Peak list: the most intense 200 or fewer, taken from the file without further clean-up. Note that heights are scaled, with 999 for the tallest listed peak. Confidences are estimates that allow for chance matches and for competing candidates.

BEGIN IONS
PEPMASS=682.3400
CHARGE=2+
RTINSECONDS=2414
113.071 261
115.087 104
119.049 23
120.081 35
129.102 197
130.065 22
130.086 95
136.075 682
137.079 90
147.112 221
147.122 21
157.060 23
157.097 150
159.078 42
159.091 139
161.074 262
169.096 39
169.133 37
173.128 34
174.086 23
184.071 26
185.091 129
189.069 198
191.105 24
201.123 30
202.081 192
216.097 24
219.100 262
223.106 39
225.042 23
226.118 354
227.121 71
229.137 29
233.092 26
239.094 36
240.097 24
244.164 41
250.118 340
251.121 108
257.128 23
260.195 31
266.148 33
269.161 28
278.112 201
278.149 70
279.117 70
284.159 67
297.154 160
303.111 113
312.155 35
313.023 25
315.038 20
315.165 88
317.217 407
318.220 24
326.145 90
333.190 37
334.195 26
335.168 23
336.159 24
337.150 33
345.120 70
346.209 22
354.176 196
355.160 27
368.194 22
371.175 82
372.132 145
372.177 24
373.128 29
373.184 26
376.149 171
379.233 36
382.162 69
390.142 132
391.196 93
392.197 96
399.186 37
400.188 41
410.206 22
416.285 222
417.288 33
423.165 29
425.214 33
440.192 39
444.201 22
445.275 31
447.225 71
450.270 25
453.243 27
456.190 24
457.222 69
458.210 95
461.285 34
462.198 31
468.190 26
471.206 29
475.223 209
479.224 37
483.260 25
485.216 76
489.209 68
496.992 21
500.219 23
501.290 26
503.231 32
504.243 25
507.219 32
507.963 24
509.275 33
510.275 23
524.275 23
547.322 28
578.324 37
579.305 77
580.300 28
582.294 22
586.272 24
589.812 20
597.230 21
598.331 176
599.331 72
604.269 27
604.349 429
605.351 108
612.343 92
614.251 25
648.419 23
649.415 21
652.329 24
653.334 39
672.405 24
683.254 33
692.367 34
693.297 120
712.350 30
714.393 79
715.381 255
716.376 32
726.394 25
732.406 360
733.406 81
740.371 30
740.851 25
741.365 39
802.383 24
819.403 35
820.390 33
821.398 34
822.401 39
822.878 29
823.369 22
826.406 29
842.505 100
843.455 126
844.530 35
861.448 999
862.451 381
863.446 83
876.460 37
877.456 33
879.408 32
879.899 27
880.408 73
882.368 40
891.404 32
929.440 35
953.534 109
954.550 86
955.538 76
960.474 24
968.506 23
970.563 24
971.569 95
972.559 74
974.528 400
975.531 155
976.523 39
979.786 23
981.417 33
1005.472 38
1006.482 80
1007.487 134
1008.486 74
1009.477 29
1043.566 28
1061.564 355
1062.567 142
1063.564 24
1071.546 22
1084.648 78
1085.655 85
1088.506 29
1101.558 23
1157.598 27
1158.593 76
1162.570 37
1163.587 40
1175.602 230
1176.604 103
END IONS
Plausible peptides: {"GMNSLEQGMVGLK": "very high, 99%"}
Molecular formula: C56H98N16O19S2 | Calculated mass: 1362.6636 Da | Error: +1.4 ppm | Explained intensity: 43% | Bond coverage: 11 of 12 | Taxon: Homo sapiens | Order taken from the database: G1-M2
Ion assignments:
m/z 129.10: y1-H2O+
m/z 130.09: y1-NH3+
m/z 147.11: y1+
m/z 157.10: VG internal
m/z 161.07: a2+
m/z 173.13: SL-CO internal
m/z 174.09: NS-CO internal
m/z 184.07: NS-H2O internal
m/z 189.07: b2+
m/z 201.12: SL internal
m/z 202.08: NS internal
m/z 260.20: y2+
m/z 297.15: NSL-H2O internal
m/z 303.11: b3+
m/z 315.17: NSL internal
m/z 317.22: y3+
m/z 318.22: y3+ isotope
m/z 372.13: b4-H2O+
m/z 390.14: b4+
m/z 416.29: y4+
m/z 417.29: y4+ isotope
m/z 485.22: b5-H2O+
m/z 503.23: b5+
m/z 547.32: y5+
m/z 579.31: y11-H2O++
m/z 604.35: y6+
m/z 605.35: y6+ isotope
m/z 614.25: b6-H2O+
m/z 715.38: y7-NH3+
m/z 732.41: y7+
m/z 733.41: y7+ isotope
m/z 861.45: y8+
m/z 862.45: y8+ isotope
m/z 863.45: y8+ 2nd isotope
m/z 974.53: y9+
m/z 975.53: y9+ isotope
m/z 1061.56: y10+
m/z 1062.57: y10+ isotope
m/z 1063.56: y10+ 2nd isotope
m/z 1157.60: y11-H2O+
m/z 1175.60: y11+
m/z 1176.60: y11+ isotope

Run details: This one is from Homo sapiens. Dissociation method: HCD.